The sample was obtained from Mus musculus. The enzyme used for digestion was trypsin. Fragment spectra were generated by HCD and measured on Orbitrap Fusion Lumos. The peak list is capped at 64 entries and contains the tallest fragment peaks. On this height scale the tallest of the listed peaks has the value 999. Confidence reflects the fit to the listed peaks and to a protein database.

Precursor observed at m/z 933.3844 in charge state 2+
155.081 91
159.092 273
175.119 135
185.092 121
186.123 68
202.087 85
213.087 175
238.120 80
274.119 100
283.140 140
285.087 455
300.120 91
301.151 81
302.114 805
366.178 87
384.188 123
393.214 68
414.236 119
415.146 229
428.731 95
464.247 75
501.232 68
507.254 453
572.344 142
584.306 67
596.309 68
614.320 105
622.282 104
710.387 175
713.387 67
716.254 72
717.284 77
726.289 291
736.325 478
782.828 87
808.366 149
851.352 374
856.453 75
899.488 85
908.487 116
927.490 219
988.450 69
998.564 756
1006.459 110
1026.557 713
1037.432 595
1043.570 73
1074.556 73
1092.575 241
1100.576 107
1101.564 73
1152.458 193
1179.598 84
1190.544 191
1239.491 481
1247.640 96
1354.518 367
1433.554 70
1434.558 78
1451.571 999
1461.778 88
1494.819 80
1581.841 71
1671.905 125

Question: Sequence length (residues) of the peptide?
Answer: Peptide length = 16 residues.

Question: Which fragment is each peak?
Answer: 175.119 = y1 | 507.254 = y5 | 622.282 = y6 | 736.325 = y7 | 851.352 = y8 | 1037.432 = y9 | 1152.458 = y10 | 1239.491 = y11 | 1354.518 = y12 | 1451.571 = y13 | 726.289 = y13^2+ | 782.828 = y14^2+ | 302.114 = b2 | 1433.554 = y13-H2O | 717.284 = y13-H2O^2+ | 274.119 = a2 | 185.092 = int PD-CO | 213.087 = int PD | 300.120 = int PDS | 415.146 = int PDSD | 716.254 = int PDSDWD | 159.092 = immonium W | 1434.558 = y13-H2O 13C

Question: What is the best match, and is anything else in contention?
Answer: WDLPDSDWDNDSSSAR [99%]